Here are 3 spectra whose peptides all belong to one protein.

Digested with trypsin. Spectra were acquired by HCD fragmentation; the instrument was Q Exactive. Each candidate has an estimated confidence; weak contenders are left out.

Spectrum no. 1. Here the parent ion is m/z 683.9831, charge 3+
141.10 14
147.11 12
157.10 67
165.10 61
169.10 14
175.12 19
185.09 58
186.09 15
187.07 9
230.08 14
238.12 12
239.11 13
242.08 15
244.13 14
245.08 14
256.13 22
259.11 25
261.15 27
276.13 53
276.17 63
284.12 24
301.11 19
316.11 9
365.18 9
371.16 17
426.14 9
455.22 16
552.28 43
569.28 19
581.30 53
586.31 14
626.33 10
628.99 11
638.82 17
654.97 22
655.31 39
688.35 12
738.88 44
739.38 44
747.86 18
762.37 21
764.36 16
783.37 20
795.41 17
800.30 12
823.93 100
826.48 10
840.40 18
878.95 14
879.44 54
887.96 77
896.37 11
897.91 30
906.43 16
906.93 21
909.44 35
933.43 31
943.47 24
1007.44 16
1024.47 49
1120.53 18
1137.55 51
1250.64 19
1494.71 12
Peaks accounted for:
mz,ion
147.11,y1 +K
261.15,y2 +N
762.37,y6
909.44,y7 +F
455.22,y7²⁺
1024.47,y8 +D
1137.55,y9 +L
569.28,y9²⁺
1250.64,y10 +I
1494.71,y12 +DE
747.86,y12²⁺
783.37,y13²⁺ +A
840.40,y14²⁺ +N
897.91,y15²⁺ +D
933.43,y16²⁺ +A
654.97,y17³⁺ +P
185.09,b2 +SP
256.13,b3 +A
371.16,b4 +D
800.30,b8
244.13,y2-NH3
1007.44,y8-NH3
1120.53,y9-NH3
238.12,b3-H2O
157.10,a2
284.12,PAD internal
301.11,ADN internal
316.11,ADE internal
655.31,y17³⁺ 13C
Proposed peptide: SPADNADEILDFSREENK (secure, 99%)

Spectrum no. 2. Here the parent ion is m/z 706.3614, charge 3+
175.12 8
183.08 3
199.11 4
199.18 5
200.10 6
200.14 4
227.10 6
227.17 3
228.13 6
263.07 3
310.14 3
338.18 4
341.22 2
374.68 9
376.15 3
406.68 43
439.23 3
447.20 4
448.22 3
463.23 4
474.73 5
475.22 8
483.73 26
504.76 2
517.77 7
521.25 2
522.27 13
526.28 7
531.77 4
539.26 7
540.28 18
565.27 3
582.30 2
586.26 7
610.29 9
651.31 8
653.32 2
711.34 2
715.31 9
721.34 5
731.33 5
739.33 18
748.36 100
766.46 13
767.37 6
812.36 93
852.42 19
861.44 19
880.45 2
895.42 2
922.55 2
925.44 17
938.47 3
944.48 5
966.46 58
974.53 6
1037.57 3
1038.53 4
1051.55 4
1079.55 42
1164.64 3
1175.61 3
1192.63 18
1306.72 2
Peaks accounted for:
mz,ion
175.12,y1 +R
338.18,y2 +Y
439.23,y3 +T
586.26,y4 +M(+15.99)
715.31,y5 +E
812.36,y6 +P
406.68,y6²⁺
925.44,y7 +I
463.23,y7²⁺
1038.53,y8 +L
200.10,b2 +AQ
539.26,b5 +TTH
610.29,b6 +A
739.33,b7 +E
852.42,b8 +I
966.46,b9 +N
483.73,b9²⁺
1079.55,b10 +L
540.28,b10²⁺
1192.63,b11 +L
522.27,y4-CH4SO
651.31,y5-CH4SO
748.36,y6-CH4SO
374.68,y6-CH4SO²⁺
861.44,y7-CH4SO
974.53,y8-CH4SO
183.08,b2-NH3
521.25,b5-H2O
474.73,b9-H2O²⁺
475.22,b9-NH3²⁺
531.77,b10-NH3²⁺
1175.61,b11-NH3
582.30,a6
711.34,a7
938.47,a9
1051.55,a10
1164.64,a11
199.11,PE-CO internal
199.18,LL-CO internal
200.14,IN-CO internal
227.10,PE internal
227.17,LL internal
228.13,IN internal
341.22,INL internal
Proposed peptide: AQTTHAEINLLIPEM(+15.99)TYR (secure, 99%)

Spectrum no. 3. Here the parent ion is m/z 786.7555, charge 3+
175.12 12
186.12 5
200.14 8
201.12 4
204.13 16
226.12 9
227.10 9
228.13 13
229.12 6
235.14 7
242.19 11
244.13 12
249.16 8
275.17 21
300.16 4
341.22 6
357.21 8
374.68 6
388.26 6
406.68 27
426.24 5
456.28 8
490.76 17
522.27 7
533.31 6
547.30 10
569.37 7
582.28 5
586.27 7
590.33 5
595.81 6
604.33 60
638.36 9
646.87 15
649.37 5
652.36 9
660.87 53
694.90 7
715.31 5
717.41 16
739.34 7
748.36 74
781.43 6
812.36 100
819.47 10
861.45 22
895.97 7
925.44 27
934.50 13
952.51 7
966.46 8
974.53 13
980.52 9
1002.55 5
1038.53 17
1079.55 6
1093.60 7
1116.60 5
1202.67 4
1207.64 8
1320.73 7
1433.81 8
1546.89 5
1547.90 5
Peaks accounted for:
mz,ion
175.12,y1 +R
586.27,y4 +M(+15.99)TY
715.31,y5 +E
812.36,y6 +P
406.68,y6²⁺
925.44,y7 +I
1038.53,y8 +L
242.19,b2 +IK
426.24,b8²⁺
980.52,b9 +E
490.76,b9²⁺
1093.60,b10 +I
547.30,b10²⁺
1207.64,b11 +N
604.33,b11²⁺
1320.73,b12 +L
660.87,b12²⁺
1433.81,b13 +L
717.41,b13²⁺
1546.89,b14 +I
522.27,y4-CH4SO
748.36,y6-CH4SO
374.68,y6-CH4SO²⁺
861.45,y7-CH4SO
974.53,y8-CH4SO
595.81,b11-NH3²⁺
652.36,b12-NH3²⁺
200.14,KA internal
227.10,PE internal
228.13,IN internal
341.22,INL internal
1547.90,b14 13C
Proposed peptide: IKAQTTHAEINLLIPEM(+15.99)TYR (secure, 99%)

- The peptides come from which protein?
  YvlB/LiaX N-terminal domain-containing protein (Cthe_2130, A3DHA6, Acetivibrio thermocellus).

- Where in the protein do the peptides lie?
  SPADNADEILDFSREENK (203-220), IKAQTTHAEINLLIPEMTYR (371-390), AQTTHAEINLLIPEMTYR (373-390).

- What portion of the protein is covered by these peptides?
  Covered residues: 38/430 (9%).